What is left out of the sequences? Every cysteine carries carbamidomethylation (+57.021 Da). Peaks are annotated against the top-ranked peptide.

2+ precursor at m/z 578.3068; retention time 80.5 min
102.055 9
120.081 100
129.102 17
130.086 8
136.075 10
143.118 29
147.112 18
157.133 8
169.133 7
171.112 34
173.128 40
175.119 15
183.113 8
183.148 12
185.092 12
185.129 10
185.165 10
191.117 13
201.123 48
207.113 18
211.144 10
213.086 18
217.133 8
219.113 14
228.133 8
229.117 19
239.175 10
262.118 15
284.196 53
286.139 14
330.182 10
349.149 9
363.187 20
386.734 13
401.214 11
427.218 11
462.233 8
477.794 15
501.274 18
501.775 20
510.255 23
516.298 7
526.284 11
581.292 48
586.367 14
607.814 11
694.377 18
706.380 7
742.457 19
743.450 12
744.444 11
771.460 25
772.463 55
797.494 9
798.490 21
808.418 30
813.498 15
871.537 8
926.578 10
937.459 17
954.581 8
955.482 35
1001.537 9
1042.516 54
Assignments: 147.112 y1 +K, 363.187 y3 +SE, 510.255 y4 +F, 581.292 y5 +A, 694.377 y6 +I, 808.418 y7 +N, 955.482 y8 +F, 1042.516 y9 +S, 201.123 b2 +IS, 462.233 b4 +FN, 129.102 y1-H2O, 130.086 y1-NH3, 183.113 b2-H2O, 330.182 b3-H2O, 173.128 a2, 157.133 internal-IA-CO, 185.129 internal-IA, 191.117 internal-AF-CO, 219.113 internal-AF, 228.133 internal-NI, 262.118 internal-FN, 349.149 internal-SFN, 102.055 imm. E, 120.081 imm. F
Potential peptides:
* ISFNIAFSEK	very high
Modifications: none; Elemental formula: C54H82N12O16; Mass error: +1.6 ppm; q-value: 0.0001; Organism: Marchantia polymorpha

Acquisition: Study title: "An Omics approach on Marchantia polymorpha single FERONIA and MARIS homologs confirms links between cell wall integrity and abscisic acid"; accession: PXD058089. Source organism: Marchantia polymorpha. The study compares Marchantia polymorpha knock-down mutants of the FERONIA homolog (Mpfer-1) and the MARIS homolog (Mpmri-1) with wild-type Tak-1 and Tak-2 by transcriptomics and proteomics. It asks how these cell wall integrity components regulate defense and abscisic acid responses. Conditions of this sample: run type: fraction series; material: thallus with rhizoids; pooled conditions: Tak-1, Tak-2, Mpfer-1, Mpmri-1; extract: strong cation exchange fractionation; fraction: SCX fraction 7. The protease used was trypsin. Instrument and fragmentation method: Q Exactive Plus, HCD.